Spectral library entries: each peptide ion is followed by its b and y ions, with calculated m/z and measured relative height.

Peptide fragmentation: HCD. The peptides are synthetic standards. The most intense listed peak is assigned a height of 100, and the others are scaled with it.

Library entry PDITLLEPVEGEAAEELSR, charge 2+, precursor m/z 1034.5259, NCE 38
175.1190	25	y1
213.0870	65	b2
326.1711	45	b3
375.2350	5	y3
427.2187	21	b4
504.2776	15	y4
540.3028	14	b5
775.3945	7	y7
961.4585	20	y9
1090.5011	10	y10
1286.6223	100	y12
1415.6649	24	y13
1528.7489	20	y14
1641.8330	9	y15
1742.8807	6	y16

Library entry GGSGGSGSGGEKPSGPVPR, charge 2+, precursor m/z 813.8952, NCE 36
175.1190	11	y1
202.0822	11	b3
272.1717	24	y2
684.8469	11	y15++
709.3992	100	y7
713.3577	12	y16++
756.8737	9	y17++
837.4941	26	y8
1023.5582	10	y10
1080.5796	29	y11
1167.6117	9	y12
1224.6332	22	y13
1311.6652	11	y14

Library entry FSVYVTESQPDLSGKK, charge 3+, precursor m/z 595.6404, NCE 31
147.1128	4	y1
235.1077	22	b2
275.2078	1	y2
332.2292	6	y3
334.1761	6	b3
372.7162	17	y7++
419.2613	11	y4
480.2614	3	y9++
497.2395	6	b4
532.3453	15	y5
544.7828	3	y10++
595.3066	25	y11++
596.3079	9	b5
644.8408	14	y12++
647.3723	7	y6
697.3555	1	b6
726.3724	20	y13++
744.4250	100	y7
775.9067	9	y14++
819.4227	7	y15++
826.3981	1	b7
872.4836	5	y8
959.5156	27	y9
1088.5582	13	y10
1189.6060	28	y11
1288.6743	7	y12

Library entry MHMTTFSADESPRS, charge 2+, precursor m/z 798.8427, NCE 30
269.1067	100	b2
359.2037	4	y3
400.1472	39	b3
446.2358	8	y4
501.1948	7	b4
575.2784	15	y5
602.2425	3	b5
690.3053	5	y6
733.3224	21	y13++
749.3109	3	b6
761.3424	7	y7
836.3430	1	b7
848.3745	18	y8
995.4429	16	y9
1022.4070	2	b9
1096.4906	20	y10
1151.4496	1	b10
1197.5382	36	y11
1328.5787	46	y12
1465.6376	1	y13

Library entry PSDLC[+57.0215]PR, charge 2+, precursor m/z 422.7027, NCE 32
175.1190	17	y1
185.0921	9	b2
272.1717	11	y2
300.1190	10	b3
432.2024	8	y3
545.2864	45	y4
660.3134	35	y5
747.3454	100	y6

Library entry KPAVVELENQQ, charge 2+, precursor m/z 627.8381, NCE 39
147.0764	100	y1
226.1550	27	b2
275.1350	10	y2
297.1921	30	b3
312.6894	3	b6++
389.1779	5	y3
396.2605	76	b4
490.7742	2	b9++
495.3289	56	b5
624.3715	91	b6
737.4556	66	b7
866.4982	42	b8
980.5411	17	b9
1108.5997	3	b10